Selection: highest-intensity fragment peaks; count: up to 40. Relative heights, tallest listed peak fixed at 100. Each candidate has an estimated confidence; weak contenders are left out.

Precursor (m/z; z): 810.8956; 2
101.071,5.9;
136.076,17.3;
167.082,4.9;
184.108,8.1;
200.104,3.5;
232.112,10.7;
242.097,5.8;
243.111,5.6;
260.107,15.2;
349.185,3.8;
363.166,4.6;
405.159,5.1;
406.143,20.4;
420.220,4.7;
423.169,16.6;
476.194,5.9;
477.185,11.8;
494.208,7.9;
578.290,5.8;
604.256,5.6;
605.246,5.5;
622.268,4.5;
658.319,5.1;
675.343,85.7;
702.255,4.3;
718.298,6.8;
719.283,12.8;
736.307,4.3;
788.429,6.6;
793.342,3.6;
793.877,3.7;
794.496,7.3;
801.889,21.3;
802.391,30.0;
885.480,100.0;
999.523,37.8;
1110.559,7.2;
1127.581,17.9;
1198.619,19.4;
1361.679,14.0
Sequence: QMYAQNPLPGTASSR
Probability correct: 99%
Mods: none
Elemental formula: C68H109N21O23S
Calculated mass: 1619.7726 Da
Error: +2.5 ppm
Matched intensity: 93%
Bonds covered: 10 of 14
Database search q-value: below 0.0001
From protein: Putative outer membrane protein probably involved in nutrient binding protein (Celly_0670, F0RBA2)
Protein positions: 55-69
Taxon: Cellulophaga lytica
Measured neutral mass: 1619.777 Da
Order not shown by the fragments: Q1-M2, G10-T11, S13-R15
Peak labels: 349.185 y3 | 420.220 y4 | 578.290 y6 | 675.343 y7 | 788.429 y8 | 885.480 y9 | 999.523 y10 | 1127.581 y11 | 1198.619 y12 | 1361.679 y13 | 260.107 b2 | 423.169 b3 | 494.208 b4 | 622.268 b5 | 736.307 b6 | 658.319 y7-NH3 | 1110.559 y11-NH3 | 242.097 b2-H2O | 405.159 b3-H2O | 406.143 b3-NH3 | 476.194 b4-H2O | 477.185 b4-NH3 | 604.256 b5-H2O | 718.298 b6-H2O | 719.283 b6-NH3 | 101.071 a1 | 232.112 a2 | 801.889 prec-H2O++ | 200.104 AQ internal | 243.111 QN internal | 363.166 YAQ internal | 136.076 Imm-Y | 802.391 prec-H2O++ iso1

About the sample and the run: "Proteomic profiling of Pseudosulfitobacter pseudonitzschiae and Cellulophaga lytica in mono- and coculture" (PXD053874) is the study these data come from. Species listed for the study: Cellulophaga lytica and Pseudosulfitobacter pseudonitzschiae. The sample: material: cells from agar colonies; medium: RMAR agar (1.2% agar). Proteins were proteolysed with trypsin. Fragment spectra were generated by HCD and measured on Orbitrap Exploris 480.